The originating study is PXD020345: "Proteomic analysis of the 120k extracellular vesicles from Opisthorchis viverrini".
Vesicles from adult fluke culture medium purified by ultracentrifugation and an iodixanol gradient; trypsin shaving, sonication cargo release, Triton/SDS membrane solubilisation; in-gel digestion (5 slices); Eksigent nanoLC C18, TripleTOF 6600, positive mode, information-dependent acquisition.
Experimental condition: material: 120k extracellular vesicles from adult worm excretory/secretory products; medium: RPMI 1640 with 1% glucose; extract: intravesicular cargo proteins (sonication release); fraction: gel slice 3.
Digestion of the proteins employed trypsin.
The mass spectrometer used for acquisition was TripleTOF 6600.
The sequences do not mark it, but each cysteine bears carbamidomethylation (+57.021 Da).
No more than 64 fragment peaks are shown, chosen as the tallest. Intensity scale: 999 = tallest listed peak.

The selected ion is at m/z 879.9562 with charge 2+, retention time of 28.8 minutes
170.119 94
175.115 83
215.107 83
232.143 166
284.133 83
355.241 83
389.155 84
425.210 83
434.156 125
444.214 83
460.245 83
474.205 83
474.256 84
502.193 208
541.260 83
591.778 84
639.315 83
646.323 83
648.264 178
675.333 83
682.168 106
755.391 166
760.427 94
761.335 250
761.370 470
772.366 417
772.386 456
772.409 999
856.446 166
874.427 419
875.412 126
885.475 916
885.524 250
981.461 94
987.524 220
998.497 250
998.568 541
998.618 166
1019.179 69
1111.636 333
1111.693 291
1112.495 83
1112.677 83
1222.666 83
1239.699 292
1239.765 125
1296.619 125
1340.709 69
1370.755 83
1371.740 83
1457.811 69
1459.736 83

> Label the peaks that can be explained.
175.115: y(1) +R, 232.143: y(2) +G, 460.245: y(4) +EV, 675.333: y(6) +QS, 772.386: y(7) +P, 885.475: y(8) +I, 998.568: y(9) +I, 1111.636: y(10) +I, 1239.699: y(11) +Q, 1370.755: y(12) +M, 1457.811: y(13) +S, 215.107: b(2) +DV, 389.155: b(4) +SS, 648.264: b(6) +MQ, 761.335: b(7) +I, 874.427: b(8) +I, 987.524: b(9) +I, 755.391: y(7)-NH3, 1222.666: y(11)-NH3, 284.133: b(3)-H2O, 502.193: b(5)-H2O, 856.446: b(8)-H2O, 541.260: internal PQSEV, 1371.740: y(12) iso1

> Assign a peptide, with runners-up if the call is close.
* DVSSMQIIIPQSEVGR | confident, 99%

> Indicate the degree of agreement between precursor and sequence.
m/z (calc) = 879.9564; error = -0.2 ppm.